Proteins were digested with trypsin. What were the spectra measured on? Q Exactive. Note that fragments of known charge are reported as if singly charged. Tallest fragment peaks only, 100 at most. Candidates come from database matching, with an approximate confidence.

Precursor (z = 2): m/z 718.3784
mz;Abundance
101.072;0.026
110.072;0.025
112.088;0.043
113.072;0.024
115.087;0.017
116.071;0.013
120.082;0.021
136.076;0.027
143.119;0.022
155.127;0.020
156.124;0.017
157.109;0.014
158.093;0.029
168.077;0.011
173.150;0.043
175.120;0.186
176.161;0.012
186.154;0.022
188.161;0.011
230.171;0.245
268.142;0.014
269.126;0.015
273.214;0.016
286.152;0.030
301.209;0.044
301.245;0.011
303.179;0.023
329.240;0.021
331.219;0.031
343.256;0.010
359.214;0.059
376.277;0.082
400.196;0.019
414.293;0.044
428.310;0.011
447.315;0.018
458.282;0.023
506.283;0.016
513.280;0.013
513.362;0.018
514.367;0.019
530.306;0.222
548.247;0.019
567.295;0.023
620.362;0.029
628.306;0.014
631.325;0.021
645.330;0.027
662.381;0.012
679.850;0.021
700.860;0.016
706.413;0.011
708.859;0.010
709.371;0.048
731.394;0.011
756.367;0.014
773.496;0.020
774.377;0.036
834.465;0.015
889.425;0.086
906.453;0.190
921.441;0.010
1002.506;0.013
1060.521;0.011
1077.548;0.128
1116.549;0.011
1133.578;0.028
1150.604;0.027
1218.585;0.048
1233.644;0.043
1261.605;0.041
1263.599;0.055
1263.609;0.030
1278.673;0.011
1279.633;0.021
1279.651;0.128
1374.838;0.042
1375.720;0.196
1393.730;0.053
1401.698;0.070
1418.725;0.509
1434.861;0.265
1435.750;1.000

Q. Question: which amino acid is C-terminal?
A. Arginine (R).

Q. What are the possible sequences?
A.
1) [TMT6plex]-EFREDLNQR (0.99)

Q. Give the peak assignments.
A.
175.12: y1 +R
303.18: y2 +Q
530.31: y4 +LN
645.33: y5 +D
774.38: y6 +E
1077.55: y8 +FR
359.21: b1 +[TMT6plex]-E
506.28: b2 +F
662.38: b3 +R
906.45: b5 +ED
1133.58: b7 +LN
567.30: b7++
631.33: b8++ +Q
157.11: y1-H2O
158.09: y1-NH3
286.15: y2-NH3
400.20: y3-NH3
513.28: y4-NH3
628.31: y5-NH3
756.37: y6-H2O
1060.52: y8-NH3
889.43: b5-NH3
1002.51: b6-NH3
1116.55: b7-NH3
331.22: a1
709.37: prec-H2O++
1435.75: prec
548.25: internal-FRED
101.07: immonium Q
112.09: immonium R-NH3
120.08: immonium F
230.17: whole tag

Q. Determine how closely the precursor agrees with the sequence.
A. Theoretical m/z = 718.3782, thus error = +0.3 ppm.

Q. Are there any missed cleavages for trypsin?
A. 1 left uncut: after R3.